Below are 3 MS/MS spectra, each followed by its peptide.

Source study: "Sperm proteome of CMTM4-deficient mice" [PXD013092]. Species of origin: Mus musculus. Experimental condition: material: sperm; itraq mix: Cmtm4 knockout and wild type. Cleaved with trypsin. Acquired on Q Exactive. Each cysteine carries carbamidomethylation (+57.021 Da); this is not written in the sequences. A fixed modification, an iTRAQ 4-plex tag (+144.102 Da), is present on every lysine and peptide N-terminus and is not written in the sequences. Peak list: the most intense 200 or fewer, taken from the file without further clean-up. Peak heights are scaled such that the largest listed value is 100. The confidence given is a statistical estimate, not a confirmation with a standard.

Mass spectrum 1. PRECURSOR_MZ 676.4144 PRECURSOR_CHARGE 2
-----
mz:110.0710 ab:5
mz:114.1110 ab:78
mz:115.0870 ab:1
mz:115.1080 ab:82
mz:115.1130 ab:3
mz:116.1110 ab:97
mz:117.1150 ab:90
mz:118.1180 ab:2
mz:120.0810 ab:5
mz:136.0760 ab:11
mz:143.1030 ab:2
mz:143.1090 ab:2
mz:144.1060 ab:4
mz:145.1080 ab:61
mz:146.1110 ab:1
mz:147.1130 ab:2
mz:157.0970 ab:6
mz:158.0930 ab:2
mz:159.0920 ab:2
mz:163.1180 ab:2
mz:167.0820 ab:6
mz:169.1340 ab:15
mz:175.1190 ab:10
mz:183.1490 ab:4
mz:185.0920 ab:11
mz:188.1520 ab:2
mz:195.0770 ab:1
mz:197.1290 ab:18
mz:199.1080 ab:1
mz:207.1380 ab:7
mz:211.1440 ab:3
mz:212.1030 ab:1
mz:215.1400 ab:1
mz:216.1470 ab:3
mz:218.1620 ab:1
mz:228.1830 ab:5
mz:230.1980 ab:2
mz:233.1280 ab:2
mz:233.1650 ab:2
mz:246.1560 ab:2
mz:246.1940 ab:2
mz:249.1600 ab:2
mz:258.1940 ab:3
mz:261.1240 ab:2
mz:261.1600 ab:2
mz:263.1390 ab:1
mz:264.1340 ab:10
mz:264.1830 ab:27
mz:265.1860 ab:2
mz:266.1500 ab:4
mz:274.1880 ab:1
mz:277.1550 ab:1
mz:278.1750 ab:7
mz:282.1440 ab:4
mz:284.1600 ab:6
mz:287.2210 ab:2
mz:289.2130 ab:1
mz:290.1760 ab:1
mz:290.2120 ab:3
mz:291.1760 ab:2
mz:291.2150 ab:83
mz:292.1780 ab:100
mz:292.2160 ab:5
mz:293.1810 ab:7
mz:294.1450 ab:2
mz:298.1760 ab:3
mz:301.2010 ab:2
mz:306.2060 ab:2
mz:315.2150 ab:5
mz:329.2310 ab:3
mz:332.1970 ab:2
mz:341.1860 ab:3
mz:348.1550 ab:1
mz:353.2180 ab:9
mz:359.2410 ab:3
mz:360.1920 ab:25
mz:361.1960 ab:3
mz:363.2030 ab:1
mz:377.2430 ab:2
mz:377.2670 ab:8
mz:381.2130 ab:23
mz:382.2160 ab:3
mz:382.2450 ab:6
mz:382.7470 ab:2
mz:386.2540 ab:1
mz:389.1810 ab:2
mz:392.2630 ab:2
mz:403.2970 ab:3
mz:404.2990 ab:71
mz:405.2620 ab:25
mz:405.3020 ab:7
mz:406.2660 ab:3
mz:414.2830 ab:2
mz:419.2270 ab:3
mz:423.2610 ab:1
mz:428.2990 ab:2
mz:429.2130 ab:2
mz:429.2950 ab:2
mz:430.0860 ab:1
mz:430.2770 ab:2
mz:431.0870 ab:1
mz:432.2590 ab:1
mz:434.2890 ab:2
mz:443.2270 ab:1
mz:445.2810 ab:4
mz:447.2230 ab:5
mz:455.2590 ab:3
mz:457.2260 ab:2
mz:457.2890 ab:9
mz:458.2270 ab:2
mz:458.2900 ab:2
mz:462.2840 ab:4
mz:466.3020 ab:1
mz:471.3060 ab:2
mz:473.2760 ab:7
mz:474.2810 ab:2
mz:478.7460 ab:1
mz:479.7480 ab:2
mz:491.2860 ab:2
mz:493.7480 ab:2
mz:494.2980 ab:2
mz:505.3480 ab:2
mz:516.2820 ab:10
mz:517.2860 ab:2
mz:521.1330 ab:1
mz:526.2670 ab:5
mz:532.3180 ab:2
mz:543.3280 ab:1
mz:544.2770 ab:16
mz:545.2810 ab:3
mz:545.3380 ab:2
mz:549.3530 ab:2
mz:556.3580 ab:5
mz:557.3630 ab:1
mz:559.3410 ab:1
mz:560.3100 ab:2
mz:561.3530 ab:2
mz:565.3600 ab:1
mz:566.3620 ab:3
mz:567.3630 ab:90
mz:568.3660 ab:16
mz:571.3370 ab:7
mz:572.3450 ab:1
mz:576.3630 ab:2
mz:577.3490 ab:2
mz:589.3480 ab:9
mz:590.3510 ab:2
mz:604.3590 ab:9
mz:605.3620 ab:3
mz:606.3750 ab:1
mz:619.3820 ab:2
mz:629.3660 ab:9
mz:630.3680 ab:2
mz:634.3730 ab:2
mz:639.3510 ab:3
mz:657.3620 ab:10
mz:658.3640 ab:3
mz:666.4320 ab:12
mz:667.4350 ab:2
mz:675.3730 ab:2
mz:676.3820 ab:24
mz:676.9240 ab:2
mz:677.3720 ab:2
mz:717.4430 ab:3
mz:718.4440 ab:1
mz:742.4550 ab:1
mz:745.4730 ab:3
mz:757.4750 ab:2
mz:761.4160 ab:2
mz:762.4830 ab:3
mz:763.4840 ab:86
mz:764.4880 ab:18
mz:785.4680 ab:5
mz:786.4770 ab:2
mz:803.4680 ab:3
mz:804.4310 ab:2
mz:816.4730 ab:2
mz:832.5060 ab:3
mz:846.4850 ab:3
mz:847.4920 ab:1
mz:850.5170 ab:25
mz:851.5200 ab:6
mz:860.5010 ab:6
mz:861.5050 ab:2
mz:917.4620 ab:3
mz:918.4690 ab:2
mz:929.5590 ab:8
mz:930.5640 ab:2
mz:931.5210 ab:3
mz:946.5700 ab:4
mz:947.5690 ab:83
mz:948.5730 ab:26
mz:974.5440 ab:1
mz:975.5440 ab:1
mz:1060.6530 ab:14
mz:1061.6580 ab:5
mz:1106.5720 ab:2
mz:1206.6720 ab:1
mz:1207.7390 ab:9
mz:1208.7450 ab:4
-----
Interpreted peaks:
* 291.2150 = y1 +K
* 404.2990 = y2 +L
* 567.3630 = y3 +Y
* 666.4320 = y4 +V
* 763.4840 = y5 +P
* 382.2450 = y5++
* 850.5170 = y6 +S
* 947.5690 = y7 +P
* 1060.6530 = y8 +L
* 292.1780 = b1 +F
* 405.2620 = b2 +L
* 589.3480 = b4 +PS
* 785.4680 = b6 +PV
* 274.1880 = y1-NH3
* 549.3530 = y3-H2O
* 832.5060 = y6-H2O
* 929.5590 = y7-H2O
* 571.3370 = b4-H2O
* 264.1830 = a1
* 377.2670 = a2
* 561.3530 = a4
* 757.4750 = a6
* 157.0970 = internal PS-CO
* 167.0820 = internal PS-H2O
* 169.1340 = internal PV-CO
* 183.1490 = internal LP-CO
* 185.0920 = internal PS
* 197.1290 = internal PV
* 211.1440 = internal LP
* 249.1600 = internal YL-CO
* 263.1390 = internal VY
* 264.1340 = internal PSP-H2O
* 266.1500 = internal SPV-H2O
* 277.1550 = internal YL
* 282.1440 = internal PSP
* 284.1600 = internal SPV
* 298.1760 = internal LPS
* 360.1920 = internal PVY
* 381.2130 = internal PSPV
* 447.2230 = internal SPVY
* 473.2760 = internal PVYL
* 544.2770 = internal PSPVY
* 657.3620 = internal PSPVYL
* 120.0810 = imm(F)
* 136.0760 = imm(Y)
* 145.1080 = cleaved tag
* 114.1110 = reporter
* 115.1080 = reporter
* 115.1130 = reporter
* 116.1110 = reporter
* 117.1150 = reporter
* 118.1180 = reporter M+1
* 146.1110 = cleaved tag M+1
* 265.1860 = a1 M+1
* 292.2160 = y1 M+1
* 293.1810 = b1 M+1
* 361.1960 = internal PVY M+1
* 382.2160 = internal PSPV M+1
* 382.7470 = y5++ M+1
* 405.3020 = y2 M+1
* 406.2660 = b2 M+1
* 474.2810 = internal PVYL M+1
* 545.2810 = internal PSPVY M+1
* 568.3660 = y3 M+1
* 572.3450 = b4-H2O M+1
* 590.3510 = b4 M+1
* 658.3640 = internal PSPVYL M+1
* 667.4350 = y4 M+1
* 764.4880 = y5 M+1
* 786.4770 = b6 M+1
* 851.5200 = y6 M+1
* 930.5640 = y7-H2O M+1
* 948.5730 = y7 M+1
* 1061.6580 = y8 M+1
Candidate: FLPSPVYLK
Confidence: 0.99
Molecular formula: C62[13C]6H106N12[15N]2O14 | Calculated mass: 1350.8155 Da | Bond coverage: 8 of 8 | Precursor neutral mass: 1350.814 Da

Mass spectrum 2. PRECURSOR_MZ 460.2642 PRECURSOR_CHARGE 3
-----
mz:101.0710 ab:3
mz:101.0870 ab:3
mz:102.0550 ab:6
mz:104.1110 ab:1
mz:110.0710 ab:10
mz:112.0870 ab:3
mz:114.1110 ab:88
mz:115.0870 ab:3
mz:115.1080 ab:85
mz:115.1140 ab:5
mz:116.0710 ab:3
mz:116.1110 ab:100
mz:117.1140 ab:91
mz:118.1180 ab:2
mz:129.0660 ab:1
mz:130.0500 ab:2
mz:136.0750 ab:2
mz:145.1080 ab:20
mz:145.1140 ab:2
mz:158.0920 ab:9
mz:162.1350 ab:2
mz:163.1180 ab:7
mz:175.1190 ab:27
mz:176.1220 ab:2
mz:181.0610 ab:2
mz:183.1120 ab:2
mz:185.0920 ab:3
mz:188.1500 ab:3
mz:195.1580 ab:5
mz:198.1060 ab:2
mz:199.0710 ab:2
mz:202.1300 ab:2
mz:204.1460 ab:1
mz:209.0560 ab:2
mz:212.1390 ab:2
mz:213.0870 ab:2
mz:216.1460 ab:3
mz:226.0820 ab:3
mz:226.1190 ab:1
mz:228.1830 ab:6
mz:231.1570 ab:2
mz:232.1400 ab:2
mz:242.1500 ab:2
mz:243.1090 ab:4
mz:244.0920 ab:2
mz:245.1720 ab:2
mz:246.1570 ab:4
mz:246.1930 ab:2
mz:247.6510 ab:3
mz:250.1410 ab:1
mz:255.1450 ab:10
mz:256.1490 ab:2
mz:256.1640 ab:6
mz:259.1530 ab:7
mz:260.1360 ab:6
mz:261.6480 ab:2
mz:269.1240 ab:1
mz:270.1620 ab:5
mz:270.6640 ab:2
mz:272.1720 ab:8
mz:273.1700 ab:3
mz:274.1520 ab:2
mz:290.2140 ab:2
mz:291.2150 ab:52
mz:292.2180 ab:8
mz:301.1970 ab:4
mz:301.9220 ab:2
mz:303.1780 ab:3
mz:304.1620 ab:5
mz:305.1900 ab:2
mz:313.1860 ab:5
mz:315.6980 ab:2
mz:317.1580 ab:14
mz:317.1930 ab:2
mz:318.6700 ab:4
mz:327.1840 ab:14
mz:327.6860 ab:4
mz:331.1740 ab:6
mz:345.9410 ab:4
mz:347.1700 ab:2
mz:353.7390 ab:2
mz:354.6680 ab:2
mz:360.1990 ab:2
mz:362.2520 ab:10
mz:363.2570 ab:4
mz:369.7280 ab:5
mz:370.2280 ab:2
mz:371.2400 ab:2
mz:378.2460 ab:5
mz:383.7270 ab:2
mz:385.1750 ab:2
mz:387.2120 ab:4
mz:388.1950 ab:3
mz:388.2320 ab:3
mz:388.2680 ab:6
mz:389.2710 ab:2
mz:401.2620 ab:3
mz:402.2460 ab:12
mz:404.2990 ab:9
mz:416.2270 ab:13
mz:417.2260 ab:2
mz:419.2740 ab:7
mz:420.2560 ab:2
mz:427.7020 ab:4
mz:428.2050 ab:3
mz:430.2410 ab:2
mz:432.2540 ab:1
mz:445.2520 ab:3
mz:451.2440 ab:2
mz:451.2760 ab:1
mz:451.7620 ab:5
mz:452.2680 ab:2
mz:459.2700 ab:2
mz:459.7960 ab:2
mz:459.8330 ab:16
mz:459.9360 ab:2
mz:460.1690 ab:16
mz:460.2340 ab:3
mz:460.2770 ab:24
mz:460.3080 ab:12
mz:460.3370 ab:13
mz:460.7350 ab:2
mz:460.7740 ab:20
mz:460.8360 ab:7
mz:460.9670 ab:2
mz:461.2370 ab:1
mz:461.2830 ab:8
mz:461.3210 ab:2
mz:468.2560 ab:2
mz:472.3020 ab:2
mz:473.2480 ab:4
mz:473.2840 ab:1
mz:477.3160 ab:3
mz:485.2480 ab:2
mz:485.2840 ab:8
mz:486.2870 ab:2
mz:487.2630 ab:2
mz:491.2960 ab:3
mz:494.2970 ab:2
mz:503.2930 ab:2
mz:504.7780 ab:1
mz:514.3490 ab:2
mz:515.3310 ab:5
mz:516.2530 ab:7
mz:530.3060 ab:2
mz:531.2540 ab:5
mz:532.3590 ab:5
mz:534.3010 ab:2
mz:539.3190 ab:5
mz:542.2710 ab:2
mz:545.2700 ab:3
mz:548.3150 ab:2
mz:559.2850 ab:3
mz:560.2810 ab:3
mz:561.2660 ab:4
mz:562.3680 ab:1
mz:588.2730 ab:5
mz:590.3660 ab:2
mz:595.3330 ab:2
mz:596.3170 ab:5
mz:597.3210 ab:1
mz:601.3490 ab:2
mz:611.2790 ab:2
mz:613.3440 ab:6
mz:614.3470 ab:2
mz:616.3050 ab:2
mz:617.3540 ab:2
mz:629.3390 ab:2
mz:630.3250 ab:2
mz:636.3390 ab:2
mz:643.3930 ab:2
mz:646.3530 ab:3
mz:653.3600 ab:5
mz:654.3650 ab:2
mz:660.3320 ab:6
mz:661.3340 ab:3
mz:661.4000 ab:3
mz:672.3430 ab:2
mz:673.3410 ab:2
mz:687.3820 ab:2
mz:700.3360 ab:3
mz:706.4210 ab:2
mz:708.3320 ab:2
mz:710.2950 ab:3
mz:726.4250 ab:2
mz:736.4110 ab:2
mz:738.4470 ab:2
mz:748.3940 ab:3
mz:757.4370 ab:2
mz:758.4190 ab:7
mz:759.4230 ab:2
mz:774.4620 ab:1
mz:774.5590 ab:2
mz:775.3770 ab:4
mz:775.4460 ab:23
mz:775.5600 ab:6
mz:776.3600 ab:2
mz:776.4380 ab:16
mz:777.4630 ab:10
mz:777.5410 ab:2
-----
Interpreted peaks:
* 175.1190 = y1 +R
* 272.1720 = y2 +P
* 371.2400 = y3 +V
* 485.2840 = y4 +N
* 613.3440 = y5 +Q
* 726.4250 = y6 +I
* 360.1990 = y9+++ +THN
* 539.3190 = b3 +RTH
* 270.1620 = b3++
* 653.3600 = b4 +N
* 327.1840 = b4++
* 383.7270 = b5++ +I
* 504.7780 = b7++ +QN
* 158.0920 = y1-NH3
* 255.1450 = y2-NH3
* 468.2560 = y4-NH3
* 596.3170 = y5-NH3
* 261.6480 = b3-NH3++
* 636.3390 = b4-NH3
* 318.6700 = b4-NH3++
* 101.0710 = imm(Q)
* 110.0710 = imm(H)
* 112.0870 = imm(R-NH3)
* 145.1080 = cleaved tag
* 114.1110 = reporter
* 115.1080 = reporter
* 115.1140 = reporter
* 116.1110 = reporter
* 117.1140 = reporter
* 118.1180 = reporter M+1
* 176.1220 = y1 M+1
* 256.1490 = y2-NH3 M+1
* 270.6640 = b3++ M+1
* 327.6860 = b4++ M+1
* 486.2870 = y4 M+1
* 597.3210 = y5-NH3 M+1
* 614.3470 = y5 M+1
* 654.3650 = b4 M+1
Candidate: RTHNIQNVPR
Confidence: 0.99
Molecular formula: C55[13C]3H99N22[15N]O16 | Calculated mass: 1377.7711 Da | Bond coverage: 8 of 9 | Precursor neutral mass: 1377.771 Da

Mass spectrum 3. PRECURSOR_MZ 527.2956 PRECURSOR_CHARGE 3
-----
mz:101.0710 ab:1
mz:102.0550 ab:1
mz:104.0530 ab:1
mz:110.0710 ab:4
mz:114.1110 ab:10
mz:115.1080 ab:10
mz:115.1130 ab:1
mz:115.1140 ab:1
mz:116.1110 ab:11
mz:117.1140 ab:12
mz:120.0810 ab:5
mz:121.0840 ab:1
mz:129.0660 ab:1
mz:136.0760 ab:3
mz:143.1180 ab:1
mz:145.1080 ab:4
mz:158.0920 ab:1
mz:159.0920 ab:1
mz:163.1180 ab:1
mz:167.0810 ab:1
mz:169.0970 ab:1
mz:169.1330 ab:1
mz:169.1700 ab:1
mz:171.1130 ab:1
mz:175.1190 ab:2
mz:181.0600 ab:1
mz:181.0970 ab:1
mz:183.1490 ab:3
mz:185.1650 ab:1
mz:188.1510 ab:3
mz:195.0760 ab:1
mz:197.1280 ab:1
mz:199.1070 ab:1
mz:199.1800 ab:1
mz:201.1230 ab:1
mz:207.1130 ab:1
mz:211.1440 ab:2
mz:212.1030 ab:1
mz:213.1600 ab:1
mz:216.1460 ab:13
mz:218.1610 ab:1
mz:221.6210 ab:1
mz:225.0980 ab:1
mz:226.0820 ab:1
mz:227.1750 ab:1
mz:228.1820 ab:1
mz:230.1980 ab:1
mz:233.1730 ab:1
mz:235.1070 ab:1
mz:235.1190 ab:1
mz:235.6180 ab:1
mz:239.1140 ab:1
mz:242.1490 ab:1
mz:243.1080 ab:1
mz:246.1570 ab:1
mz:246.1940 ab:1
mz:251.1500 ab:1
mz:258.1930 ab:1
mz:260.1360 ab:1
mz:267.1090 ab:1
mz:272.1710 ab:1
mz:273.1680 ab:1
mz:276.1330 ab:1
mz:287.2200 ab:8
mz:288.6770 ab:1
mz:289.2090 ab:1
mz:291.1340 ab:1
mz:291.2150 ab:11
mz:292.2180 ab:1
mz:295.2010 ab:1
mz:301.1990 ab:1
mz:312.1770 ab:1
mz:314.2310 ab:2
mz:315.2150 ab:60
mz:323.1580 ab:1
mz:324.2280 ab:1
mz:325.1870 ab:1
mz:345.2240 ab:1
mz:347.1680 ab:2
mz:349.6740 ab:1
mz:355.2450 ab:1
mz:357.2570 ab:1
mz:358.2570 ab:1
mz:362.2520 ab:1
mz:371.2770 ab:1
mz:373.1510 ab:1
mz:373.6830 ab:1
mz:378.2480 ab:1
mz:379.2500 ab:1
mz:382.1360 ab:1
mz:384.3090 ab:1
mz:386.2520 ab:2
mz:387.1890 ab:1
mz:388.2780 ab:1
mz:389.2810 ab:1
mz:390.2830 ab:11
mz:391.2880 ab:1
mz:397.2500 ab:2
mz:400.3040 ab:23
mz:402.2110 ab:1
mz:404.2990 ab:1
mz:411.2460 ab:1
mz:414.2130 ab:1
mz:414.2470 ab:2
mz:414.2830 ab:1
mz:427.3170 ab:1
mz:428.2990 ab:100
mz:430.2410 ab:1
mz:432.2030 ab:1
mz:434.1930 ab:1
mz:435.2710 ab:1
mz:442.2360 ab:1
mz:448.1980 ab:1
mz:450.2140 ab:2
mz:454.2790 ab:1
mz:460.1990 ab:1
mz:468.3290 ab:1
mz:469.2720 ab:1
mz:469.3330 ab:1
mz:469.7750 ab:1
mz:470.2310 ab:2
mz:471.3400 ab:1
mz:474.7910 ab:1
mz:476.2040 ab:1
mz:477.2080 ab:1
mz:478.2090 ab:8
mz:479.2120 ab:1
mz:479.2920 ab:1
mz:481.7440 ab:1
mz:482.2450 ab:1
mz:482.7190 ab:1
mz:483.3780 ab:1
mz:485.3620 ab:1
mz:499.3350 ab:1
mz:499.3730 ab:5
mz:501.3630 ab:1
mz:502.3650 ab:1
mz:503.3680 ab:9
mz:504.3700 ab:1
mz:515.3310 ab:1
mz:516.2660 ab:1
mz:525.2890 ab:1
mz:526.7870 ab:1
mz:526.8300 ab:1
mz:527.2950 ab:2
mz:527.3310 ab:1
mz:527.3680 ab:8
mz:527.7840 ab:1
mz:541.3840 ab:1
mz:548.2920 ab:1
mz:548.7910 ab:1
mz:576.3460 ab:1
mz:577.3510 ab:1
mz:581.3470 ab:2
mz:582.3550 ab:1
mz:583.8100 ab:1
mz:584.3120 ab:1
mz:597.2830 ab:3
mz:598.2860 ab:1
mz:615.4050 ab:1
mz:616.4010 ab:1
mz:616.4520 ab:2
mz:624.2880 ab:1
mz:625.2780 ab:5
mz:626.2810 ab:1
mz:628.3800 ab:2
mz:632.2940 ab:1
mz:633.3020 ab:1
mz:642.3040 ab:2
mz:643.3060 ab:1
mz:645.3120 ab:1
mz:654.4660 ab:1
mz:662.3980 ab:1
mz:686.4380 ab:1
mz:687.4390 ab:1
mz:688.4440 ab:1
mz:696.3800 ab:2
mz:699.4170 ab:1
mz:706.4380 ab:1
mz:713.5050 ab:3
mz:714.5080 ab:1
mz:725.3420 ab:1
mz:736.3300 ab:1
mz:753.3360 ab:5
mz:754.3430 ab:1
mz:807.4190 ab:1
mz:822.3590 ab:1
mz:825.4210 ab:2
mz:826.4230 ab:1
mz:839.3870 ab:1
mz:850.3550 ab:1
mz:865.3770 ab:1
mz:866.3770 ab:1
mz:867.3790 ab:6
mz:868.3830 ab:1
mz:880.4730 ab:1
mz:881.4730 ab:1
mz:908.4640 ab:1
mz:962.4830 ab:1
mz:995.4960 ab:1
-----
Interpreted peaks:
* 291.2150 = y1 +K
* 390.2830 = y2 +V
* 503.3680 = y3 +I
* 616.4520 = y4 +L
* 713.5050 = y5 +P
* 357.2570 = y5++
* 260.1360 = b1 +D
* 347.1680 = b2 +S
* 478.2090 = b3 +M
* 625.2780 = b4 +F
* 753.3360 = b5 +Q
* 867.3790 = b6 +N
* 460.1990 = b3-H2O
* 850.3550 = b6-NH3
* 450.2140 = a3
* 597.2830 = a4
* 725.3420 = a5
* 839.3870 = a6
* 527.2950 = precursor+++
* 324.2280 = internal PLI
* 325.1870 = internal NPL
* 101.0710 = imm(Q)
* 104.0530 = imm(M)
* 120.0810 = imm(F)
* 145.1080 = cleaved tag
* 114.1110 = reporter
* 115.1080 = reporter
* 115.1130 = reporter
* 115.1140 = reporter
* 116.1110 = reporter
* 117.1140 = reporter
* 121.0840 = imm(F) M+1
* 292.2180 = y1 M+1
* 391.2880 = y2 M+1
* 479.2120 = b3 M+1
* 504.3700 = y3 M+1
* 598.2860 = a4 M+1
* 626.2810 = b4 M+1
* 714.5080 = y5 M+1
* 754.3430 = b5 M+1
* 868.3830 = b6 M+1
Candidate: DSMFQNPLIVK
Confidence: 0.99
Molecular formula: C66[13C]6H118N16[15N]2O19S | Calculated mass: 1578.8683 Da | Bond coverage: 10 of 10 | Precursor neutral mass: 1578.865 Da